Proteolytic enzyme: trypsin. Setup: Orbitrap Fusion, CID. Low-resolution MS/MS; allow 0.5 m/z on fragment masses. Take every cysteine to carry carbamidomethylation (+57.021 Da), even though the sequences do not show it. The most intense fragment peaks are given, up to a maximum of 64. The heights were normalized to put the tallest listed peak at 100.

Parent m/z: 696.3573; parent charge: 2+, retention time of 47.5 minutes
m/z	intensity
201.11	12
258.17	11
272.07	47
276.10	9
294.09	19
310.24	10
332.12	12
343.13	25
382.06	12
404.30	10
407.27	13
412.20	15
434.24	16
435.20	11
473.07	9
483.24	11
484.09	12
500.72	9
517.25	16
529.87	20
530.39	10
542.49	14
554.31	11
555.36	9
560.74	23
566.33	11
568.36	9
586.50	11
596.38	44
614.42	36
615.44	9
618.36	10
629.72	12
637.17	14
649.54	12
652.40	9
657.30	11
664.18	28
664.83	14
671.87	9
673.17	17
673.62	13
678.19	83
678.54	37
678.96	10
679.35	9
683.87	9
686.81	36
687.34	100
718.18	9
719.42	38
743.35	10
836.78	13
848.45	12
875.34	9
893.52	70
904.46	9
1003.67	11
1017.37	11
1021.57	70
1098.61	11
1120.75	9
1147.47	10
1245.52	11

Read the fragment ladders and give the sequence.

The neutral mass of the precursor (m/z 696.3573, 2+) is 1390.700 Da.

For the y series, read from the C-terminus and start from water plus a proton (19.018):
y2 294.09: +275.07 = tentatively C(+57.02) + D, or F + K/Q, or K/Q + M(+15.99), order unknown
y3 407.27: +113.18 = L/I
y ion 649.54: +242.27 = tentatively E + L/I, or K/Q + N, order unknown
y ion 893.52: +243.98 = tentatively D + E, or F + P, or L/I + M, or M(+15.99) + P, order unknown
y ion 1021.57: +128.05 = K/Q
y ion 1120.75: +99.18 = V
The last y ion falls 270.96 short of MH+, which corresponds to tentatively D + R, order unknown

b series (read from the N-terminus; start 1.007, a proton):
b2 201.11: +200.10 = tentatively A + E, or L/I + S, or T + V, order unknown
b3 272.07: +70.96 = A
b ion 614.42: +342.35 = tentatively R + W, order unknown
b ion 743.35: +128.93 = E
b ion 1098.61: +355.26 = an open gap
b ion 1245.52: +146.91 = F
From the last b ion to the whole peptide (MH+, less water): 128.18 = K/Q

Across the two ladders, b 614.42 to the complement of y 893.52: 115.23 = D

Partial sequence: [gap 200.10]AV(K/Q)DE[gap 242.27]LF(K/Q). Leu and Ile weigh the same, so both are written L.

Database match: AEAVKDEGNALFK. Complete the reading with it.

Gap 200.10 -> AE (200.080)
Gap 242.27 -> GNA (242.102)
The peptide's calculated mass is 1390.709 Da.

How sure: 99%
Peaks accounted for:
201.11: b2
272.07: b3
276.10: y2-H2O
294.09: y2
343.13: a4
407.27: y3
596.38: y11++ or b6-H2O
614.42: b6
615.44: b6 iso1
649.54: y6
687.34: p-H2O++
743.35: b7
893.52: y8
1021.57: y9
1098.61: b11
1120.75: y10
1245.52: b12